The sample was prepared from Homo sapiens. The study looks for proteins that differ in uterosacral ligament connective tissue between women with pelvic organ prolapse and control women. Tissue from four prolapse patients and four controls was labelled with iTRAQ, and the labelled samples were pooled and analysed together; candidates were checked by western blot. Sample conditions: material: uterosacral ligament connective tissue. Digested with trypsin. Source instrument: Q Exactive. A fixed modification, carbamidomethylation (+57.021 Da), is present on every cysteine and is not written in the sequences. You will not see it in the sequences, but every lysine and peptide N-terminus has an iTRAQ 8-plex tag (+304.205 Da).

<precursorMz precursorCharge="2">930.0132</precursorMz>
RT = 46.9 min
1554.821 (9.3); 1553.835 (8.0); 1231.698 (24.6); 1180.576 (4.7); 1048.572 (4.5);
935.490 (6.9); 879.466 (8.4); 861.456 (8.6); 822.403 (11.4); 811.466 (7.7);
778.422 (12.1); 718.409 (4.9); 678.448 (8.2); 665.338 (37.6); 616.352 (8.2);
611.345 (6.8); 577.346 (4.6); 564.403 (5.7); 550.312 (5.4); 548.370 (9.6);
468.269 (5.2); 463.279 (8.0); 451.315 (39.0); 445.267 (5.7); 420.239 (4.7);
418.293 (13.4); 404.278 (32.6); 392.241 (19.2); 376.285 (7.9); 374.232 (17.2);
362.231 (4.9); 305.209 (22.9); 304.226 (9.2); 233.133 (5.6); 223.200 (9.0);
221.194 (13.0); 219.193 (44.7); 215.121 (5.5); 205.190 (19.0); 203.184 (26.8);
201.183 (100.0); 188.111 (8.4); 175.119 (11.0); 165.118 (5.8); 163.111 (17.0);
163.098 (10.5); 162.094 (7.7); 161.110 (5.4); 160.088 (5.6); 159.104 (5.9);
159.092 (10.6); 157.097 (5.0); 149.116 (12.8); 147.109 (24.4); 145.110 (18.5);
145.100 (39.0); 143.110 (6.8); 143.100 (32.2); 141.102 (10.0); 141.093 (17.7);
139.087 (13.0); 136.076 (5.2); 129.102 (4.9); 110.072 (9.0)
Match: SASDLTWDNLK at M+1 (confidence 0.90)
Monoisotopic mass: 1857.0094 Da
Backbone bonds with an ion: 9 of 10
Measured neutral mass: 1858.012 Da (M+1 peak)
Order taken from the database: W7-D8
Peak identities: y1+ 451.32, b4+ 665.34, cleaved tag 305.21, b1+ 392.24, b5+ 778.42, W immonium 159.09, b6-H2O+ 861.46, b6+ 879.47, y3+ 678.45, b2+ 463.28, b2-H2O+ 445.27, y2+ 564.40, b3+ 550.31, b8+ 1180.58